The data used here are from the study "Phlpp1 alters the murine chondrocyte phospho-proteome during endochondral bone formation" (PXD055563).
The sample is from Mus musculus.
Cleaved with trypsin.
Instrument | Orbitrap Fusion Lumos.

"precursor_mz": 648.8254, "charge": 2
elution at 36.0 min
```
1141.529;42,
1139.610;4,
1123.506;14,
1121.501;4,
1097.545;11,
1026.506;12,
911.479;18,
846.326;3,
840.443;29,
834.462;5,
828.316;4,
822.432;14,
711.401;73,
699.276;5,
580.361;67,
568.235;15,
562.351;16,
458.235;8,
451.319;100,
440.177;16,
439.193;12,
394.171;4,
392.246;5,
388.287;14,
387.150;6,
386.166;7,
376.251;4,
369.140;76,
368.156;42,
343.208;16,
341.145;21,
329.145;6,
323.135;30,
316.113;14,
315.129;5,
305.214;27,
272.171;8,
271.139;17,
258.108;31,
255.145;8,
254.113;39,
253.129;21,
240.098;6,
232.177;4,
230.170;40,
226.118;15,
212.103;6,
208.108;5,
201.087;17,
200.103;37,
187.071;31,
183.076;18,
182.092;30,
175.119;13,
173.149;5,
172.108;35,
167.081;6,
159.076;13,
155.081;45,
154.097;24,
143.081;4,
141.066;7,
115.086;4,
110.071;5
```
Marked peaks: 451.319 (y1) | 580.361 (y2) | 711.401 (y3) | 840.443 (y4) | 911.479 (y5) | 1026.506 (y6) | 1097.545 (y7) | 200.103 (b2) | 271.139 (b3) | 386.166 (b4) | 846.326 (b8) | 562.351 (y2-H2O) | 822.432 (y4-H2O) | 182.092 (b2-H2O) | 183.076 (b2-NH3) | 253.129 (b3-H2O) | 254.113 (b3-NH3) | 368.156 (b4-H2O) | 369.140 (b4-NH3) | 439.193 (b5-H2O) | 440.177 (b5-NH3) | 568.235 (b6-H2O) | 699.276 (b7-H2O) | 828.316 (b8-H2O) | 172.108 (a2) | 115.086 (int AA-CO) | 143.081 (int AA) | 159.076 (int AD-CO) | 187.071 (int AD) | 201.087 (int AE) | 258.108 (int AAD) | 316.113 (int DAE) | 329.145 (int AADA) | 387.150 (int ADAE) | 305.214 (tag ion)
Proposed sequence: QAADAEMEK[+304.2071]
Assignment confidence: 99%
Lower-ranked matches: none
Chemical formula: C47[13C]7H90N12[15N]2O20S; Error: +0.8 ppm; Share of listed intensity explained: 70%; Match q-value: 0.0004; Protein match: Plectin (Plec, Q9QXS1); Position in protein: 2306-2314; Taxon: Mus musculus; Stretches of unproven order: Q1-A2